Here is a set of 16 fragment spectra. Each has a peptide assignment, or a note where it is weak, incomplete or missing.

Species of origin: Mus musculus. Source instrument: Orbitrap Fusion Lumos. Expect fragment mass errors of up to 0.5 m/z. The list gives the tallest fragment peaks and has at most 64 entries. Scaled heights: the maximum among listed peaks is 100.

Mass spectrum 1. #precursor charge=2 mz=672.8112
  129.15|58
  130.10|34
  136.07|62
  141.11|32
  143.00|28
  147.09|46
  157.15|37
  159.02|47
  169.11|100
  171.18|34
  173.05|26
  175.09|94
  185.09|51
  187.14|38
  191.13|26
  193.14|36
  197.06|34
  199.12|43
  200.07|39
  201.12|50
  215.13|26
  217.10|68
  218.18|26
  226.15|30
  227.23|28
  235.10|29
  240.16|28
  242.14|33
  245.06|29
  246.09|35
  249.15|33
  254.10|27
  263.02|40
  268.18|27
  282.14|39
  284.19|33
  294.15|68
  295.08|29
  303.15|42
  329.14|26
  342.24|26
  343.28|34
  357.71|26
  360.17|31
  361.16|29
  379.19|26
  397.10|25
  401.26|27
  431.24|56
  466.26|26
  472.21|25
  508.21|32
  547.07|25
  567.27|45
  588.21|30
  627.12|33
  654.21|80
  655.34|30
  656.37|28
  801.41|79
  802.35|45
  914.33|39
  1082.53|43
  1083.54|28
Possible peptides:
- M[+15.9949]DPAIFSTGDFK | 0.99
Chemical formula: C60H89N13O20S
Monoisotopic mass: 1343.6068 Da
Error: +0.8 ppm
Bonds covered: 9 of 11
Measured neutral mass: 1343.608 Da
Order taken from the database: M1-D2, G9-D10
Fragment assignments:
mz,ion
147.09,y1+
235.10,a2+
245.06,b2-H2O+
263.02,b2+
294.15,y2+
360.17,b3+
401.26,y7++
431.24,b4+
466.26,y4+
567.27,y5+
654.21,y6+
655.34,y6+ M+1
801.41,y7+
802.35,y7+ M+1
914.33,y8+
1082.53,y10+
1083.54,y10+ M+1

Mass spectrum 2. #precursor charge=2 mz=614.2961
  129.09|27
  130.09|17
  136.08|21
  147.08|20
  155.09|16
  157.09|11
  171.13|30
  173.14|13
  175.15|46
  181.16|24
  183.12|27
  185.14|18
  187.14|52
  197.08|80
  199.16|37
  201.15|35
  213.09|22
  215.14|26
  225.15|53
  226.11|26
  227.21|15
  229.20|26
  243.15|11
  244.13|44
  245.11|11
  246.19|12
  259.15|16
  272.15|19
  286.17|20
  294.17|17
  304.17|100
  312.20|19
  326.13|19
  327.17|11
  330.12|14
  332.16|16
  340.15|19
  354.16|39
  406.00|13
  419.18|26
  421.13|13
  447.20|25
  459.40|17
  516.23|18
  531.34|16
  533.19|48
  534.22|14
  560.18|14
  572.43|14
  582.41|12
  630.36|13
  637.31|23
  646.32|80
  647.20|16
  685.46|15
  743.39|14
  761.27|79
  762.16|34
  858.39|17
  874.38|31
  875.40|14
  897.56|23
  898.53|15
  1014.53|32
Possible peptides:
- [-17.0265]-QLELDLNDER | 0.99
Chemical formula: C51H82N14O21
Monoisotopic mass: 1226.5779 Da
Error: -0.2 ppm
Bonds covered: 8 of 9
Measured neutral mass: 1226.578 Da
Order taken from the database: Q1-L2
Fragment assignments:
mz,ion
157.09,y1-H2O+
175.15,y1+
197.08,a2+
225.15,b2+
286.17,y2-H2O+
304.17,y2+
326.13,a3+
354.16,b3+
419.18,y3+
516.23,y4-NH3+
533.19,y4+
534.22,y4+ M+1
582.41,b5+
646.32,y5+
647.20,y5+ M+1
761.27,y6+
762.16,y6+ M+1
874.38,y7+
875.40,y7+ M+1

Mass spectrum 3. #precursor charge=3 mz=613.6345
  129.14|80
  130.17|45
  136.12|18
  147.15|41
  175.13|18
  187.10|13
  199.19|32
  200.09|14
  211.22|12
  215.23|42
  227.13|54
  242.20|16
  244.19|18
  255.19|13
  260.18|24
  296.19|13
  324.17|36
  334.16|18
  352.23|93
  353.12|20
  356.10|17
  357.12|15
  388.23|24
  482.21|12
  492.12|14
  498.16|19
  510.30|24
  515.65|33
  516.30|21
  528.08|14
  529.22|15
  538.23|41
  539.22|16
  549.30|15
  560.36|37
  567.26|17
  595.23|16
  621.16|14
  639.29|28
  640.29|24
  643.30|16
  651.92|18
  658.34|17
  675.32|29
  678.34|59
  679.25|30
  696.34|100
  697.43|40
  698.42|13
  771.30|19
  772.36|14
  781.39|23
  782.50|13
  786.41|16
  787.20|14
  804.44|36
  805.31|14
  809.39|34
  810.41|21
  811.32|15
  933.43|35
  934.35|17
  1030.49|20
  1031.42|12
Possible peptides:
- [+42.0106]-ATHWTGLPEEDGDKLK | 0.99
Chemical formula: C81H123N21O28
Monoisotopic mass: 1837.8846 Da
Error: -1.6 ppm
Bonds covered: 13 of 15
Measured neutral mass: 1837.882 Da
Order taken from the database: A1-T2, G12-D13
Fragment assignments:
mz,ion
129.14,y1-H2O+
147.15,y1+
187.10,a2+
215.23,b2+
242.20,y2-H2O+
260.18,y2+
324.17,a3+
334.16,b3-H2O+
352.23,b3+
353.12,b3+ M+1
388.23,y3+
515.65,y9++
538.23,b4+
539.22,b4+ M+1
560.36,y5+
639.29,b5+
658.34,y6-NH3+
675.32,y6+
678.34,b6-H2O+
679.25,b6-H2O+ M+1
696.34,b6+
697.43,b6+ M+1
781.39,a7+ or b14-H2O++
786.41,y7-H2O+
804.44,y7+
805.31,y7+ M+1
809.39,b7+
810.41,b7+ M+1
933.43,y8+
934.35,y8+ M+1
1030.49,y9+
1031.42,y9+ M+1

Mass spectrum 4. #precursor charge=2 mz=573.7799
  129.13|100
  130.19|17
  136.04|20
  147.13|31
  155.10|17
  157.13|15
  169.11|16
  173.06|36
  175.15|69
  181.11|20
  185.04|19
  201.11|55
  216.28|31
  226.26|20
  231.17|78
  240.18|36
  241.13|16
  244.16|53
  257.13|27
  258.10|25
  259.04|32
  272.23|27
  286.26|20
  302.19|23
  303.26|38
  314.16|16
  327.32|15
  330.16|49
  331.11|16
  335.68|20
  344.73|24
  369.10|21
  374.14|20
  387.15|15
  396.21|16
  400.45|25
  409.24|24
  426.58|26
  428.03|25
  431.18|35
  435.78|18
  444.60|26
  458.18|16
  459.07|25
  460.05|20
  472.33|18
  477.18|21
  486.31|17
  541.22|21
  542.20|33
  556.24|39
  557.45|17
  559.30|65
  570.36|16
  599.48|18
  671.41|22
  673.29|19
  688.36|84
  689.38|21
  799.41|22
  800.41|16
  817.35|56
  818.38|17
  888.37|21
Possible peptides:
- [-17.0265]-QFAEEQQKR | 0.99
Chemical formula: C49H75N15O17
Monoisotopic mass: 1145.5465 Da
Error: -1.1 ppm
Bonds covered: 7 of 8
Measured neutral mass: 1145.545 Da
Order taken from the database: Q1-F2
Fragment assignments:
mz,ion
157.13,y1-H2O+
175.15,y1+
231.17,a2+
259.04,b2+
302.19,a3+
303.26,y2+
330.16,b3+
344.73,y5++
409.24,y6++
431.18,y3+
459.07,b4+
559.30,y4+
688.36,y5+
689.38,y5+ M+1
799.41,y6-H2O+
817.35,y6+
818.38,y6+ M+1
888.37,y7+

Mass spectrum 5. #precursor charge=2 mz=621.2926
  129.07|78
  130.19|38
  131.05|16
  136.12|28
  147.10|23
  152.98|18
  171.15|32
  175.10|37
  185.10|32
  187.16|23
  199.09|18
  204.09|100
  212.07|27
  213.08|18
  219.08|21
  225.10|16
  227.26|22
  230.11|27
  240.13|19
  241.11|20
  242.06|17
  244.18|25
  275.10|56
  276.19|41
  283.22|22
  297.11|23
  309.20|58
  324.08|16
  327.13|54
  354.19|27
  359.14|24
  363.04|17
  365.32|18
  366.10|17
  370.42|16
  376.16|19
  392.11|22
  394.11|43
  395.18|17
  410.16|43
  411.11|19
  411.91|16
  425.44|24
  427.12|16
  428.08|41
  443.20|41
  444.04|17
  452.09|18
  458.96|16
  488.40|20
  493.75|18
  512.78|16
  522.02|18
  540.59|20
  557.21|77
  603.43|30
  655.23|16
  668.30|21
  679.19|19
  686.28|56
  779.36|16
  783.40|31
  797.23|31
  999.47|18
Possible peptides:
- [-17.0265]-QSQTQEGGPAAGK | 0.99
Chemical formula: C50H80N16O21
Monoisotopic mass: 1240.5684 Da
Error: +1.8 ppm
Bonds covered: 9 of 12
Measured neutral mass: 1240.571 Da
Order taken from the database: Q1-S2, P9-A10
Fragment assignments:
mz,ion
129.07,y1-H2O+
147.10,y1+
171.15,a2+
199.09,b2+
204.09,y2+
275.10,y3+
327.13,b3+
410.16,b4-H2O+
428.08,b4+
443.20,y5+
557.21,y7+
686.28,y8+

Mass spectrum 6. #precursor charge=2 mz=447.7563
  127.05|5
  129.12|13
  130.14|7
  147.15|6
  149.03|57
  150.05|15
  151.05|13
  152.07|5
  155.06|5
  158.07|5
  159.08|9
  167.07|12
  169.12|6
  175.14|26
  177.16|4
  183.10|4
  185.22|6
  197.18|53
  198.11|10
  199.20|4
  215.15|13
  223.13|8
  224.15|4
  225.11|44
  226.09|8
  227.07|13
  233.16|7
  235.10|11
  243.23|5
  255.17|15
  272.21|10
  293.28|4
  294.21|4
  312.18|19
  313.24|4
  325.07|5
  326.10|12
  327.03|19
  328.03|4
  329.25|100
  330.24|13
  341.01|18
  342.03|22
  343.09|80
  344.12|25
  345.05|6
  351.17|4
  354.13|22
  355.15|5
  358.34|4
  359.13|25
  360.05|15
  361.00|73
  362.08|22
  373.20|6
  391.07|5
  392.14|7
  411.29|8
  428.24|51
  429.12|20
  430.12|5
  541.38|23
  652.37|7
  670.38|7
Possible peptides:
- [-17.0265]-QIELVGPR | 0.99
Chemical formula: C40H67N11O12
Monoisotopic mass: 893.4971 Da
Error: +1.1 ppm
Bonds covered: 6 of 7
Measured neutral mass: 893.498 Da
Order taken from the database: Q1-I2
Fragment assignments:
mz,ion
158.07,y1-NH3+
175.14,y1+
197.18,a2+
225.11,b2+
255.17,y2-NH3+
272.21,y2+
312.18,y3-NH3+
326.10,a3+
329.25,y3+
354.13,b3+
355.15,b3+ M+1
411.29,y4-NH3+
428.24,y4+
429.12,y4+ M+1
541.38,y5+
652.37,y6-H2O+
670.38,y6+

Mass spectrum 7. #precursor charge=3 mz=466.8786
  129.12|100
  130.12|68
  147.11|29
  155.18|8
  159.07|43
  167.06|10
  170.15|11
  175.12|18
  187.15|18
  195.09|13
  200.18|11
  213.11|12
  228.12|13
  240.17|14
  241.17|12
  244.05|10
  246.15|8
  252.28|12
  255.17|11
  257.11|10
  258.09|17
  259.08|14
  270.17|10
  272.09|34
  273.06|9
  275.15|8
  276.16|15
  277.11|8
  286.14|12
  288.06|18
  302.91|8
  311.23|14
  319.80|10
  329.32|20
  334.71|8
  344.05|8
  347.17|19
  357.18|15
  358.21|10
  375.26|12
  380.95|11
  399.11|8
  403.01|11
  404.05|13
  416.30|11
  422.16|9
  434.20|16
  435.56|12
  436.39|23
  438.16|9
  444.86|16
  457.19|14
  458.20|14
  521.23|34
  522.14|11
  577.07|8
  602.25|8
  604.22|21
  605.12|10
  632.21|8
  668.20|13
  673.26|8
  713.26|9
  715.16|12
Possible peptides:
- AKESWEM[+15.9949]SSAEK | 0.99
Chemical formula: C58H91N15O23S
Monoisotopic mass: 1397.6133 Da
Error: +0.5 ppm
Bonds covered: 8 of 11
Measured neutral mass: 1397.614 Da
Order taken from the database: A1-K2, E3-W5
Fragment assignments:
mz,ion
129.12,y1-H2O+
147.11,y1+
159.07,imm W
200.18,b2+
258.09,y2-H2O+
276.16,y2+
334.71,y6++
347.17,y3+
399.11,y7++ or b4-NH3+
434.20,y4+
521.23,y5+
522.14,y5+ M+1
602.25,b5+
668.20,y6+

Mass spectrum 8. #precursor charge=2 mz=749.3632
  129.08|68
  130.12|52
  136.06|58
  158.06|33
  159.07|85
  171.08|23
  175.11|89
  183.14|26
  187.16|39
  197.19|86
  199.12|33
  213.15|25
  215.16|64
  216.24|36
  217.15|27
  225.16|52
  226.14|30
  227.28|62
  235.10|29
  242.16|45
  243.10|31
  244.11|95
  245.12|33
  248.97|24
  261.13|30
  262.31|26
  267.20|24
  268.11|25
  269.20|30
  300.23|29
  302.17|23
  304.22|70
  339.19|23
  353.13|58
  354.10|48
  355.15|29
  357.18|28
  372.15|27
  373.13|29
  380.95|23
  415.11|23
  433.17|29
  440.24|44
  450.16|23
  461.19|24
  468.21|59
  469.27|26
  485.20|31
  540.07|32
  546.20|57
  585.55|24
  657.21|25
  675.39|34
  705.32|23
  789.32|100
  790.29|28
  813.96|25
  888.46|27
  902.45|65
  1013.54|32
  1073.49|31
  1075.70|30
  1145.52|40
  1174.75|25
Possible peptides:
- [-17.0265]-QIQDQLNELEER | 0.99
Chemical formula: C62H100N18O25
Monoisotopic mass: 1496.7107 Da
Error: +0.8 ppm
Bonds covered: 10 of 11
Measured neutral mass: 1496.712 Da
Order taken from the database: Q1-I2
Fragment assignments:
mz,ion
175.11,y1+
197.19,a2+
225.16,b2+
304.22,y2+
353.13,b3+
415.11,y3-H2O+
433.17,y3+
440.24,a4+
450.16,b4-H2O+
468.21,b4+
546.20,y4+
675.39,y5+
789.32,y6+
790.29,y6+ M+1
902.45,y7+
1145.52,y9+

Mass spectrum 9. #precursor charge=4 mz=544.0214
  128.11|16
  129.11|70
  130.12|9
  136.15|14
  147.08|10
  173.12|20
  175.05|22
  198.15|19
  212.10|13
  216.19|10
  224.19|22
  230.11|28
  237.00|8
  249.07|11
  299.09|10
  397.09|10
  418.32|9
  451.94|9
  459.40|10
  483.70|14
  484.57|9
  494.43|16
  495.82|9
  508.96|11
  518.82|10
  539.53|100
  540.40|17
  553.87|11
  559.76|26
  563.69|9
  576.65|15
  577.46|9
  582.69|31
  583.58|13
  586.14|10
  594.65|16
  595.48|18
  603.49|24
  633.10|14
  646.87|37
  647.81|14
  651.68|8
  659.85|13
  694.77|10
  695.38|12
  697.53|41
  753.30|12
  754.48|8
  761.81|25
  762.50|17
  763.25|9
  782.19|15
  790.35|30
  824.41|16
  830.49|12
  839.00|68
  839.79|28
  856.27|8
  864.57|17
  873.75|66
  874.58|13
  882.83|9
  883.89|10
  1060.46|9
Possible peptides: no reliable match
Measured neutral mass: 2172.056 Da

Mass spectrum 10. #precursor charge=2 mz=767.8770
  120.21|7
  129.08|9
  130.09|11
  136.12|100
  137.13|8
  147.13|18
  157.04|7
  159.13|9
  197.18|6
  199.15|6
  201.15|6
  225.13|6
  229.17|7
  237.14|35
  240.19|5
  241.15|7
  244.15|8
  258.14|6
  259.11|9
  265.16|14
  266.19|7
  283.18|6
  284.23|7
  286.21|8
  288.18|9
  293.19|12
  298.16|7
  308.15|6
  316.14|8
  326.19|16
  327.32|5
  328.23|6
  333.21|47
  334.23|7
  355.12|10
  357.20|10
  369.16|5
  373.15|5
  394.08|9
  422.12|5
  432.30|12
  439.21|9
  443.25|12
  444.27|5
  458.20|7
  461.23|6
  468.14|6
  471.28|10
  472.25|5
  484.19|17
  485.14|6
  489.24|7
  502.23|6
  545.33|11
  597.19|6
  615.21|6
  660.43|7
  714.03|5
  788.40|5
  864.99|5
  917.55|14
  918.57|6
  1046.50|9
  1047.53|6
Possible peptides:
- [-17.0265]-QLTYEEQDLVWK | 0.99
Chemical formula: C71H103N15O23
Monoisotopic mass: 1533.7351 Da
Error: +2.8 ppm
Bonds covered: 10 of 11
Measured neutral mass: 1533.739 Da
Order taken from the database: Q1-L2
Fragment assignments:
mz,ion
129.08,y1-H2O+
130.09,y1-NH3+
136.12,imm Y
147.13,y1+
159.13,imm W
197.18,a2+
225.13,b2+
298.16,a3+
308.15,b3-H2O+
316.14,y2-NH3+
326.19,b3+
333.21,y2+
432.30,y3+
461.23,a4+
471.28,b4-H2O+
489.24,b4+
545.33,y4+
660.43,y5+
788.40,y6+
917.55,y7+
918.57,y7+ M+1
1046.50,y8+
1047.53,y8+ M+1

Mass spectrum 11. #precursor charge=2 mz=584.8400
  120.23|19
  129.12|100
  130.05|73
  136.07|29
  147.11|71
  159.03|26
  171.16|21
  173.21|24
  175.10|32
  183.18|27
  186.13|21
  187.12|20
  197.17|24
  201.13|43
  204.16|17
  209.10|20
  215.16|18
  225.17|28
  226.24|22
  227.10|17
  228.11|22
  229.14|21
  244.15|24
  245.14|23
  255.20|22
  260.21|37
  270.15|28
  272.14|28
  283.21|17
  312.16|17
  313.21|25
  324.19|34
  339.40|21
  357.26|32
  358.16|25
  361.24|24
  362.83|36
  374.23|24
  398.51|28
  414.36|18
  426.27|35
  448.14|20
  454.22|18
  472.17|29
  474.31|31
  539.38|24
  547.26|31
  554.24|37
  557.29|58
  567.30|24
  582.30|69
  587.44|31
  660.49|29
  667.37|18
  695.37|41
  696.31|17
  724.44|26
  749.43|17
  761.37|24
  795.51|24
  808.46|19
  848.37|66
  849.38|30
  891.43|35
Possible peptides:
- [-17.0265]-QYVAHILTLK | 0.99
Chemical formula: C56H89N13O14
Monoisotopic mass: 1167.6652 Da
Error: +0.2 ppm
Bonds covered: 7 of 9
Measured neutral mass: 1167.665 Da
Order taken from the database: Q1-V3
Fragment assignments:
mz,ion
129.12,y1-H2O+
136.07,imm Y
147.11,y1+
260.21,y2+
361.24,y3+
362.83,y6++
374.23,b3+
398.51,y7++
474.31,y4+
582.30,b5+
587.44,y5+
667.37,a6+
695.37,b6+
696.31,b6+ M+1
724.44,y6+
795.51,y7+
808.46,b7+

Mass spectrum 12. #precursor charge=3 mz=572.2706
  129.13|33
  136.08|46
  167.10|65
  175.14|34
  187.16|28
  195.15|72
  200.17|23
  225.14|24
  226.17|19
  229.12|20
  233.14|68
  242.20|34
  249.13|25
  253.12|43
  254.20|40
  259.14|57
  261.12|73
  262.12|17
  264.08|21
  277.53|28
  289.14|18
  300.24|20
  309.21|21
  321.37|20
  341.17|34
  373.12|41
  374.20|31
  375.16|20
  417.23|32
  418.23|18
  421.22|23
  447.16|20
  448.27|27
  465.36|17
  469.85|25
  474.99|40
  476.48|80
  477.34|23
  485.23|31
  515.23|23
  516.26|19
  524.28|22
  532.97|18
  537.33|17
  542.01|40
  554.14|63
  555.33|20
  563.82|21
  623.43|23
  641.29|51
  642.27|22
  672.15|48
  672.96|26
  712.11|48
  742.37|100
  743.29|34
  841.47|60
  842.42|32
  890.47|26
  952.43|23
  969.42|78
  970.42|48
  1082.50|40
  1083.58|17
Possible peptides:
- [-17.0265]-QM[+15.9949]NPYIQVTSHQNR | 0.99
Chemical formula: C72H111N23O24S
Monoisotopic mass: 1713.7893 Da
Error: +0.4 ppm
Bonds covered: 12 of 13
Measured neutral mass: 1713.790 Da
Order taken from the database: Q1-M2
Fragment assignments:
mz,ion
136.08,imm Y
175.14,y1+
259.14,b2+
289.14,y2+
321.37,y5++
373.12,b3+
417.23,y3+
421.22,y7++
448.27,y11+++
485.23,y8++
532.97,y9-H2O++
542.01,y9++
554.14,y4+
555.33,y4+ M+1
623.43,y10++
641.29,y5+
642.27,y5+ M+1
672.15,y11++
742.37,y6+
743.29,y6+ M+1
841.47,y7+
842.42,y7+ M+1
952.43,y8-NH3+
969.42,y8+
970.42,y8+ M+1
1082.50,y9+
1083.58,y9+ M+1

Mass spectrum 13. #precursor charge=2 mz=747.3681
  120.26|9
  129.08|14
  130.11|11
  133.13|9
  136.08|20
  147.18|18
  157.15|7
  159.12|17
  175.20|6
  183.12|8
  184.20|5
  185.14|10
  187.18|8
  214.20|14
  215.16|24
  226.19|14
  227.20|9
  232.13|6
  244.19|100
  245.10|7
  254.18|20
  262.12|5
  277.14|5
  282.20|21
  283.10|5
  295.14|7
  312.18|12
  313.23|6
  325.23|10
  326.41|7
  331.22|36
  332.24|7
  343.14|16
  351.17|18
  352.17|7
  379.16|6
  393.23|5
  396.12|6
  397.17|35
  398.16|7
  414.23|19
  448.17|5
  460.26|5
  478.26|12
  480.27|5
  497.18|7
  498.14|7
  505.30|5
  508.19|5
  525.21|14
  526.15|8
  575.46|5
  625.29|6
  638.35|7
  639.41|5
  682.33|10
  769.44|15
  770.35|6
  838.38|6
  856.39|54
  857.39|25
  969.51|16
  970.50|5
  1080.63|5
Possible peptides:
- [-17.0265]-QAVDQISSGFFSPK | 0.99
Chemical formula: C68H100N16O22
Monoisotopic mass: 1492.7198 Da
Error: +1.2 ppm
Bonds covered: 12 of 13
Measured neutral mass: 1492.722 Da
Order taken from the database: Q1-A2
Fragment assignments:
mz,ion
120.26,imm F
129.08,y1-H2O+
147.18,y1+
183.12,b2+
226.19,y2-H2O+
244.19,y2+
254.18,a3+
282.20,b3+
331.22,y3+
379.16,b4-H2O+
397.17,b4+
398.16,b4+ M+1
460.26,y4-H2O+
478.26,y4+
497.18,a5+
508.19,b5-NH3+
525.21,b5+
625.29,y5+
638.35,b6+
682.33,y6+
769.44,y7+
770.35,y7+ M+1
838.38,y8-H2O+
856.39,y8+
857.39,y8+ M+1
969.51,y9+
970.50,y9+ M+1
1080.63,y10-NH3+

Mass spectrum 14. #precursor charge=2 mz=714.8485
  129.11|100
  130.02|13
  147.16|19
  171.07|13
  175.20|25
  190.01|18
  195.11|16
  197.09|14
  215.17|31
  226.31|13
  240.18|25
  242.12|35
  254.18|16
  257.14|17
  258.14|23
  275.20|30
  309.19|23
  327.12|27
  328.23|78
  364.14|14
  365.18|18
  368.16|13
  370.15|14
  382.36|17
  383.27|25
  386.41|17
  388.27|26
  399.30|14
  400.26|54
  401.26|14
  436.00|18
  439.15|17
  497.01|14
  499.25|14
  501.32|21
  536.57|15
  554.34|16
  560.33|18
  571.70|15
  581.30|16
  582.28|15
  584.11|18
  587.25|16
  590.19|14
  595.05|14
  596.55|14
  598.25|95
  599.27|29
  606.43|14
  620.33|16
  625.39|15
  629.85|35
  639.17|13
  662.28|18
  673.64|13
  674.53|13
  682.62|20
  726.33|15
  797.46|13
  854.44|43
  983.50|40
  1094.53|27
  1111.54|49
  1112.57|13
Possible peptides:
- [+42.0106]-M[+15.9949]KQEQQPTPGAR | 0.95
Chemical formula: C58H97N19O21S
Monoisotopic mass: 1427.6827 Da
Error: -0.2 ppm
Bonds covered: 9 of 11
Measured neutral mass: 1427.682 Da
Order taken from the database: P9-A11
Fragment assignments:
mz,ion
175.20,y1+
190.01,b1+
400.26,y4+
401.26,y4+ M+1
501.32,y5+
581.30,y6-NH3+
598.25,y6+
599.27,y6+ M+1
620.33,y11++
726.33,y7+
854.44,y8+
983.50,y9+
1094.53,y10-NH3+
1111.54,y10+
1112.57,y10+ M+1

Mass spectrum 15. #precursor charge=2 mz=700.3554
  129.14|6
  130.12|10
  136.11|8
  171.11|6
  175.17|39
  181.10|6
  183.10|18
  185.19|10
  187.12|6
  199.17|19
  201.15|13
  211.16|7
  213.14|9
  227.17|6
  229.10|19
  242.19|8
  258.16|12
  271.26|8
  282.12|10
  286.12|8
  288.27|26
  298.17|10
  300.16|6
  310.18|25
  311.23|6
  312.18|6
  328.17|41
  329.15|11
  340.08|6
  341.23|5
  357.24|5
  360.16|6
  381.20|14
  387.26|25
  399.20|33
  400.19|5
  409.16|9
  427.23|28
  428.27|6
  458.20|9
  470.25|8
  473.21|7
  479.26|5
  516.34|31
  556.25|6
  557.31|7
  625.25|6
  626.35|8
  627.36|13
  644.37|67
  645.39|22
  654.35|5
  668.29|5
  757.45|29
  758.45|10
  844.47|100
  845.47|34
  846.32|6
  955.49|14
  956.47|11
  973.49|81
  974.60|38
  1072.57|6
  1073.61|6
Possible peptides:
- [-17.0265]-QSEVESIQEVLR | 0.99
Chemical formula: C59H98N16O23
Monoisotopic mass: 1398.6991 Da
Error: -2.0 ppm
Bonds covered: 10 of 11
Measured neutral mass: 1398.696 Da
Order taken from the database: Q1-S2
Fragment assignments:
mz,ion
171.11,a2+
175.17,y1+
181.10,b2-H2O+
199.17,b2+
271.26,y2-NH3+
288.27,y2+
300.16,a3+
310.18,b3-H2O+
328.17,b3+
387.26,y3+
399.20,a4+
409.16,b4-H2O+
427.23,b4+
428.27,b4+ M+1
516.34,y4+
556.25,b5+
625.25,b6-H2O+
627.36,y5-NH3+
644.37,y5+
645.39,y5+ M+1
757.45,y6+
758.45,y6+ M+1
844.47,y7+
845.47,y7+ M+1
955.49,y8-H2O+
973.49,y8+
974.60,y8+ M+1
1072.57,y9+

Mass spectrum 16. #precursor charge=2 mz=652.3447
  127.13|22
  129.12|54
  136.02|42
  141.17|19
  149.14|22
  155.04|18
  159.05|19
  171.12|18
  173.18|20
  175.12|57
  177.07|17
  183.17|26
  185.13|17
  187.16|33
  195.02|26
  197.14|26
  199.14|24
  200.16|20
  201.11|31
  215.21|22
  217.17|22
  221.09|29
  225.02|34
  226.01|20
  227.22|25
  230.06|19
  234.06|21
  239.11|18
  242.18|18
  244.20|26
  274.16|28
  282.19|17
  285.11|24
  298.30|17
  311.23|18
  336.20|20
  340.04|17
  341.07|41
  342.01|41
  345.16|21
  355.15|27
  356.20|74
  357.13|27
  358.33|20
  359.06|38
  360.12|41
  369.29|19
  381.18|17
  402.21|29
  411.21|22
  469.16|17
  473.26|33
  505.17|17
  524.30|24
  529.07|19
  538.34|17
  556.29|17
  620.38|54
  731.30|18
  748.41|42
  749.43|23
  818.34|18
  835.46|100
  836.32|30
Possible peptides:
- [-17.0265]-QLMLSQFAQVR | 0.99
Chemical formula: C58H94N16O16S
Monoisotopic mass: 1302.6754 Da
Error: -0.5 ppm
Bonds covered: 9 of 10
Measured neutral mass: 1302.675 Da
Order taken from the database: Q1-L2
Fragment assignments:
mz,ion
175.12,y1+
197.14,a2+
225.02,b2+
274.16,y2+
356.20,b3+
402.21,y3+
469.16,b4+
473.26,y4+
538.34,b5-H2O+
556.29,b5+
620.38,y5+
748.41,y6+
749.43,y6+ M+1
835.46,y7+
836.32,y7+ M+1